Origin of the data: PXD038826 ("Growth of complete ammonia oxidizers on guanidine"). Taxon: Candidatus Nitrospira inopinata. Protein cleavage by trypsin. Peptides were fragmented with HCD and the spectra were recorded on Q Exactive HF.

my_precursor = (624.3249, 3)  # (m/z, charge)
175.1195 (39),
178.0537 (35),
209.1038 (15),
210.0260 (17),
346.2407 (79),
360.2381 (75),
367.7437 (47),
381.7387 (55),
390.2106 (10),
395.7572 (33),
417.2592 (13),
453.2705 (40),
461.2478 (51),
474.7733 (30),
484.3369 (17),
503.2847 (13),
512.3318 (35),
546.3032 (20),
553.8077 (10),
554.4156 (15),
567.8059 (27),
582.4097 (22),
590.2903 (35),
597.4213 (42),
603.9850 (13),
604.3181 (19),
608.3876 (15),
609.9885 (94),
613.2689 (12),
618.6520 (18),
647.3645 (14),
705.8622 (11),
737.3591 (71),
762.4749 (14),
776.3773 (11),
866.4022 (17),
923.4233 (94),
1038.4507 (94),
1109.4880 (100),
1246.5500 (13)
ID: RAK[Carbamyl]IIHADGEFEASQR (moderate, 75%); alternatively [Carbamyl]-RAKIIHADGEFEASQR (very weak, 10%)
From protein: Protein QmcA (NITINOP_1306, A0A0S4KSJ5) | Location: 188-203
Peak annotations for the first candidate:
  175.1195 y1
  209.1038 int. HA
  381.7387 b6++
  390.2106 y3
  417.2592 b7++
  461.2478 y4
  474.7733 b8++
  484.3369 a4
  503.2847 b9++
  512.3318 b4
  567.8059 b10++
  590.2903 y5
  608.3876 b5-NH3
  618.6520 precursor-NH3+++
  705.8622 b12++
  737.3591 y6
  762.4749 b6
  776.3773 b14-NH3++
  866.4022 y7
  923.4233 y8
  1038.4507 y9
  1109.4880 y10
  1246.5500 y11